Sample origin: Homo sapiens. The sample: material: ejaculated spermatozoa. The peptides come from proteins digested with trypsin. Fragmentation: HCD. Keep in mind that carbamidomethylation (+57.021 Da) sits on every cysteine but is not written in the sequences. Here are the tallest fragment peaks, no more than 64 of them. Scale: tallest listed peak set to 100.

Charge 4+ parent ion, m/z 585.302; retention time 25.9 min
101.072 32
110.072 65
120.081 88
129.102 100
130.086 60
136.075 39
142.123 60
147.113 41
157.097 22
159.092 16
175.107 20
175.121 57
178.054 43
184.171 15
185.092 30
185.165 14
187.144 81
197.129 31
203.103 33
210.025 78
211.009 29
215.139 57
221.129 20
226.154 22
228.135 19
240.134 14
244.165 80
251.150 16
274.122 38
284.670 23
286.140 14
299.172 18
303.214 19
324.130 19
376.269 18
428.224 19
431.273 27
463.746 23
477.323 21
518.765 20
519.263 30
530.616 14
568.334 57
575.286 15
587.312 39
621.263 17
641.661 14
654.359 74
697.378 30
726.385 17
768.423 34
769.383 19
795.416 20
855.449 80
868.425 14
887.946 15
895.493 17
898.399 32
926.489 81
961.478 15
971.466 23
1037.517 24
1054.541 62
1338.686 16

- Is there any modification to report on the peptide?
  No, nothing to report.

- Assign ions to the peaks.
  {"y1 +R": 175.121, "y2 +K": 303.214, "y3 +Q": 431.273, "y4 +H": 568.334, "y4^2": 284.670, "y5 +E": 697.378, "y6 +A": 768.423, "y7 +S": 855.449, "y7^2": 428.224, "y8 +A": 926.489, "y8^2": 463.746, "y9 +Q": 1054.541, "y12 +NAV": 1338.686, "y13^2 +L": 726.385, "y16^2 +GEH": 887.946, "y17^2 +F": 961.478, "b2 +IT": 215.139, "y9-17": 1037.517, "y9-18^2": 518.765, "y9-17^2": 519.263, "b2-18": 197.129, "a2": 187.144, "int. TT-28": 175.107, "int. TT-18": 185.092, "int. TT": 203.103, "int. LN": 228.135, "int. HL": 251.150, "int. LNA": 299.172, "int. GEH": 324.130, "imm(Q)": 101.072, "imm(H)": 110.072, "imm(F)": 120.081}

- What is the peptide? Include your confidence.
  ITTTFGEHLNAVQASAEHQKR
Certainty: high

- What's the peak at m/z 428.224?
  m/z: 428.224 | Ion: y7^2 | Description: the last 7 residues (SAEHQKR), charge 2+

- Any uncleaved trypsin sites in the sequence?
  Yes; the enzyme missed 1, after K20.

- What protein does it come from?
  Nucleoporin NDC1 (NDC1, Q9BTX1), residues 645 to 665.